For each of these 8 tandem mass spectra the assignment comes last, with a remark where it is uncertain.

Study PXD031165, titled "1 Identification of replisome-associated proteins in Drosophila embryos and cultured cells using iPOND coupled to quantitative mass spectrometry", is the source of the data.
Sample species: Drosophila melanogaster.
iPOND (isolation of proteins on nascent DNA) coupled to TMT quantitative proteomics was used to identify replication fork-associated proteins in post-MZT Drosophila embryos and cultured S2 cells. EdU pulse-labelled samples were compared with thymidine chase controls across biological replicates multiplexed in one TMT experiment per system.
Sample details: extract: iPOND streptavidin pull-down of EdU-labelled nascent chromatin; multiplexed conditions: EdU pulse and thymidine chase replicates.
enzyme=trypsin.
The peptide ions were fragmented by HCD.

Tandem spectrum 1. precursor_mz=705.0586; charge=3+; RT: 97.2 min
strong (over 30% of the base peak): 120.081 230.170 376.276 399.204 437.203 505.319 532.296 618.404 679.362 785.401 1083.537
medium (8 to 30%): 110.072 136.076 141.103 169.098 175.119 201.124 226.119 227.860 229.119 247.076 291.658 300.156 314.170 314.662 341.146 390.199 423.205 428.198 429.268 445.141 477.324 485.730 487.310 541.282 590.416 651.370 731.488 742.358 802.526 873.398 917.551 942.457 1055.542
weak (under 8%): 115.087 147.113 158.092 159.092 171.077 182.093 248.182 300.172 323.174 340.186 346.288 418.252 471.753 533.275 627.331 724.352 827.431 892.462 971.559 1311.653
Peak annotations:
ion	m/z
y(1) +K[TMT6plex]	376.276
y(2) +E	505.319
y(3) +L	618.404
y(4) +I	731.488
y(5) +A	802.526
y(6) +D	917.551
b(2) +[TMT6plex]-AQ	429.268
b(5) +ESN[Ammonia-loss]	742.358
b(6) +M	873.398
b(8) +PL	1083.537
b(10) +LD	1311.653
y(2)-H2O	487.310
b(3)-NH3	541.282
b(4)-H2O	627.331
b(5)-H2O	724.352
a(8)	1055.542
internal LDA	300.156
internal ESN[Ammonia-loss]M	445.141
cleaved tag	230.170
Peptide call: [TMT6plex]-AQESN[Ammonia-loss]MPLLDAILEK[TMT6plex]
Assignment confidence: favoured

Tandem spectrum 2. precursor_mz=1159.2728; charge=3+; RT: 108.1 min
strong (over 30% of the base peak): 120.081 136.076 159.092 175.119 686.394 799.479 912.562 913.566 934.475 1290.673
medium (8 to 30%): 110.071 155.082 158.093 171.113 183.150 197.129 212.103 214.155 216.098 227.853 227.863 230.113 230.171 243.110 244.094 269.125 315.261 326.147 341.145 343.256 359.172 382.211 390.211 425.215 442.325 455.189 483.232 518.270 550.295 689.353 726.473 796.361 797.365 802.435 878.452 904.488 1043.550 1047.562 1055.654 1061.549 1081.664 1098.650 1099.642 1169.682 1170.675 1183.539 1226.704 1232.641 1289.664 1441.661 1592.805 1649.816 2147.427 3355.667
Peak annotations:
ion	m/z
y(1) +R	175.119
y(3) +SQ	390.211
y(4) +Q	518.270
y(8)	934.475
y(9) +L	1047.562
y(11) +GQ	1232.641
y(12) +G	1289.664
b(1) +[TMT6plex]-L	343.256
b(2) +V	442.325
b(4) +ED	686.394
b(5) +L	799.479
b(6) +L	912.562
b(7) +W	1098.650
b(8) +A	1169.682
b(9) +G	1226.704
y(1)-NH3	158.093
a(1)	315.261
internal GP	155.082
internal GI	171.113
internal GPG	212.103
internal QS	216.098
internal GGQ	243.110
internal EGPG	341.145
internal GPGF	359.172
imm. F	120.081
imm. Y	136.076
imm. W	159.092
cleaved tag	230.171
b(6) iso1	913.566
b(8) iso1	1170.675
y(12) iso1	1290.673
Peptide call: [TMT6plex]-LVEDLLWAGIEIDEGPGFGGQLGPYVQSQR at M+3
Assignment confidence: secure
Calculated mass: 3471.7877 Da
Residues the ladder does not order: E3-D4, I10-F18, G20-Q21, G23-V26, S28-Q29

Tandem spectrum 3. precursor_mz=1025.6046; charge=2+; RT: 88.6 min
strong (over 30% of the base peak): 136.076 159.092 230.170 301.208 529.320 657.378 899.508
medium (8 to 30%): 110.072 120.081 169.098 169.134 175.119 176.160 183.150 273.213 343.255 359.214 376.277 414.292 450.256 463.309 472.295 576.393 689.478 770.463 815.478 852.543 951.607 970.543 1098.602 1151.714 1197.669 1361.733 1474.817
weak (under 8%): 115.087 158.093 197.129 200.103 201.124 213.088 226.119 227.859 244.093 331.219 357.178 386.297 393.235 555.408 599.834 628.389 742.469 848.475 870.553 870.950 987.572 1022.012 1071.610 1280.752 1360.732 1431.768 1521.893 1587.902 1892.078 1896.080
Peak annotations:
ion	m/z
y(1) +K[TMT6plex]	376.277
y(2) +S	463.309
y(3) +L	576.393
y(4) +I	689.478
y(5) +Y	852.543
y(6) +V	951.607
b(1) +[TMT6plex]-A	301.208
b(2) +L	414.292
b(3) +D	529.320
b(4) +Q	657.378
b(5) +L	770.463
b(6) +E	899.508
b(7) +A	970.543
b(8) +Q	1098.602
b(9) +V	1197.669
b(10) +Y	1360.732
a(1)	273.213
a(2)	386.297
a(5)	742.469
internal AQ	200.103
internal LS	201.124
internal DQ	244.093
internal LDQ	357.178
imm. Y	136.076
cleaved tag	230.170
b(10) iso1	1361.733
Peptide call: [TMT6plex]-ALDQLEAQVYILSK[TMT6plex] at M+1
Assignment confidence: secure
Calculated mass: 2048.1923 Da
Residues the ladder does not order: none

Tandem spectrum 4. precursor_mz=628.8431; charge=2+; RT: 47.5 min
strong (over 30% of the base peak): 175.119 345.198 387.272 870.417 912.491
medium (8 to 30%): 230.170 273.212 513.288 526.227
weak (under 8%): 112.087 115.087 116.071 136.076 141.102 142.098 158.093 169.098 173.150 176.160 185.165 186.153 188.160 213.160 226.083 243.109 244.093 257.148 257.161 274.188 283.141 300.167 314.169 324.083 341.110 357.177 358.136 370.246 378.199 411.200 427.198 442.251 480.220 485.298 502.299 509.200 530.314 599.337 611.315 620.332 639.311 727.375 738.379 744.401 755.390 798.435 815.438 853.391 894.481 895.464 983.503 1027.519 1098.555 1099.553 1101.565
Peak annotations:
ion	m/z
y(1) +R	175.119
y(2) +V	274.188
y(3) +I	387.272
y(4) +D	502.299
y(6) +NQ	744.401
y(7) +A	815.438
y(8) +P	912.491
b(1) +[TMT6plex]-D	345.198
b(2) +P	442.251
b(3) +A	513.288
b(5) +NQ	755.390
b(6) +D	870.417
b(7) +I	983.503
y(1)-NH3	158.093
y(2)-NH3	257.161
y(3)-NH3	370.246
y(6)-NH3	727.375
y(8)-H2O	894.481
y(8)-NH3	895.464
b(6)-NH3	853.391
a(3)	485.298
precursor-NH3²⁺	620.332
internal PA-CO	141.102
internal PA	169.098
internal IV-CO	185.165
internal IV	213.160
internal NQ	243.109
internal QD	244.093
internal PAN	283.141
internal QDI	357.177
internal NQD	358.136
internal PANQ	411.200
internal PANQD	526.227
internal PANQDI	639.311
imm. R-NH3	112.087
cleaved tag	230.170
Peptide call: [TMT6plex]-DPANQDIVR
Assignment confidence: secure
Calculated mass: 1255.6724 Da
Residues the ladder does not order: N4-Q5

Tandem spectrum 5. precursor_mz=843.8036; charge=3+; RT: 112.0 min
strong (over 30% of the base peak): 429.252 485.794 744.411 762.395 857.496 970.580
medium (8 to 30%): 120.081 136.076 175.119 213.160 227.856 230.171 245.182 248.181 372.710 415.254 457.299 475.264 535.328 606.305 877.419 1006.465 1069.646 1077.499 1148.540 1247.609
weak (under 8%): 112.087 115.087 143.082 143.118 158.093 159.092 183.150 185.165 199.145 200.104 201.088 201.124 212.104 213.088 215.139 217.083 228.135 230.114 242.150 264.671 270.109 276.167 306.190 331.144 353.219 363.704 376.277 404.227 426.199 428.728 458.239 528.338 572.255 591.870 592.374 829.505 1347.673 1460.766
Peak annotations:
ion	m/z
y(1) +R	175.119
y(2) +T	276.167
y(3) +Q	404.227
y(4) +A	475.264
y(5) +M	606.305
y(7) +GV	762.395
y(8) +D	877.419
y(9) +E	1006.465
y(10) +A	1077.499
y(11) +A	1148.540
y(12) +V	1247.609
b(3) +[TMT6plex]-GAV	457.299
b(4) +A	528.338
b(6) +TD	744.411
b(7) +I	857.496
b(8) +I	970.580
b(9) +V	1069.646
y(1)-NH3	158.093
y(4)-NH3	458.239
a(7)	829.505
internal AA-CO	115.087
internal AA	143.082
internal IV-CO	185.165
internal VV	199.145
internal AQ	200.104
internal AE	201.088
internal QT-H2O	212.104
internal IV	213.160
internal TD	217.083
internal QT	230.114
internal AVA	242.150
internal MAQ	331.144
imm. R-NH3	112.087
cleaved tag	230.171
Peptide call: [TMT6plex]-GAVATDIIVLVVAAEDGVMAQTR at M+1
Assignment confidence: secure
Calculated mass: 2527.3883 Da
Residues the ladder does not order: G1-V3, T5-D6, L10-V11, G17-V18

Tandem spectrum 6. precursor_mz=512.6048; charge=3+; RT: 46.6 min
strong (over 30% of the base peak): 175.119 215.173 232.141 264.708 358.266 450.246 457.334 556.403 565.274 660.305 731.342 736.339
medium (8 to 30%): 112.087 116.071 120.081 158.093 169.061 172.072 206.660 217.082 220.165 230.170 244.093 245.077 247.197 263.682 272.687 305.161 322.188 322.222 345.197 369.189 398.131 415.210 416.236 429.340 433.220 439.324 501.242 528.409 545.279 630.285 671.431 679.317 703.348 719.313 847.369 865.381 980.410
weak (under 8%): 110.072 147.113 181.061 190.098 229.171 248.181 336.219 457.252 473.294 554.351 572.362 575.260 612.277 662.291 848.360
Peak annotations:
ion	m/z
y(1) +R	175.119
y(2) +F	322.188
y(3) +Q	450.246
y(4) +D	565.274
y(5) +N	679.317
y(6) +G	736.339
y(7) +E	865.381
y(8) +D	980.410
b(1) +[TMT6plex]-K	358.266
b(2) +V	457.334
b(2)²⁺	229.171
b(3) +V	556.403
b(4) +D	671.431
b(4)²⁺	336.219
y(1)-NH3	158.093
y(2)-NH3	305.161
y(3)-NH3	433.220
y(5)-NH3	662.291
y(6)-NH3	719.313
y(7)-H2O	847.369
y(7)-NH3	848.360
b(2)-H2O	439.324
b(2)-H2O²⁺	220.165
a(2)	429.340
a(3)	528.409
internal GN	172.072
internal DE-CO	217.082
internal DQ	244.093
internal DE	245.077
imm. R-NH3	112.087
imm. F	120.081
cleaved tag	230.170
Peptide call: [TMT6plex]-KVVDEGNDQFR
Assignment confidence: probable
Calculated mass: 1534.7943 Da
Residues the ladder does not order: none

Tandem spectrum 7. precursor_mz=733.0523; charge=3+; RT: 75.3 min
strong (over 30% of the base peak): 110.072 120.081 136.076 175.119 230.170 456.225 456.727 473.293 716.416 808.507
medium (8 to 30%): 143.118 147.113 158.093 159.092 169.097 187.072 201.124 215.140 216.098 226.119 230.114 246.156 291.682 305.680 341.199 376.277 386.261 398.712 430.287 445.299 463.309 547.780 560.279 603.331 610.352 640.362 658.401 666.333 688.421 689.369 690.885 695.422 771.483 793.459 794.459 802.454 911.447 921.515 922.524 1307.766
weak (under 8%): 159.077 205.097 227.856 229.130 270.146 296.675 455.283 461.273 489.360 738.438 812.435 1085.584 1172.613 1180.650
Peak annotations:
ion	m/z
y(1) +R	175.119
y(2) +A	246.156
y(7)	793.459
y(8) +Q	921.515
b(2) +[TMT6plex]-GV	386.261
b(3) +S	473.293
b(4) +H	610.352
b(4)²⁺	305.680
b(5)²⁺ +A	341.199
b(6)²⁺ +D	398.712
b(7) +D	911.447
b(7)²⁺	456.225
y(1)-NH3	158.093
y(2)-NH3	229.130
b(3)-H2O	455.283
b(4)-H2O²⁺	296.675
a(3)	445.299
internal AD-CO	159.077
internal AD	187.072
internal LS	201.124
imm. H	110.072
imm. F	120.081
imm. Y	136.076
cleaved tag	230.170
b(7)²⁺ iso1	456.727
y(7) iso1	794.459
y(8) iso1	922.524
Peptide call: [TMT6plex]-GVSHADDLSYQFSSLLAR at M+2
Assignment confidence: secure
Calculated mass: 2194.1221 Da
Residues the ladder does not order: G1-V2, L8-Y10, F12-L16

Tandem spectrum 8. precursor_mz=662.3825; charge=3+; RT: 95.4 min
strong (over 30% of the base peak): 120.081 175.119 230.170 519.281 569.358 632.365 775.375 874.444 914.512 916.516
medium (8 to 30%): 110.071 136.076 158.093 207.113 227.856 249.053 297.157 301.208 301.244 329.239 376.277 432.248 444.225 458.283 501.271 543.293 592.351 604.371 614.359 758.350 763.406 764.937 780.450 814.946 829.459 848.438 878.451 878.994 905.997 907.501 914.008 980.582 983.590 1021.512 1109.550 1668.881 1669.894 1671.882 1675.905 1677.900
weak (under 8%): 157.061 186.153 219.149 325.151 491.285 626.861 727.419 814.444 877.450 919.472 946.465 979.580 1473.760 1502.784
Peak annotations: nothing assigned
Peptide call: not identified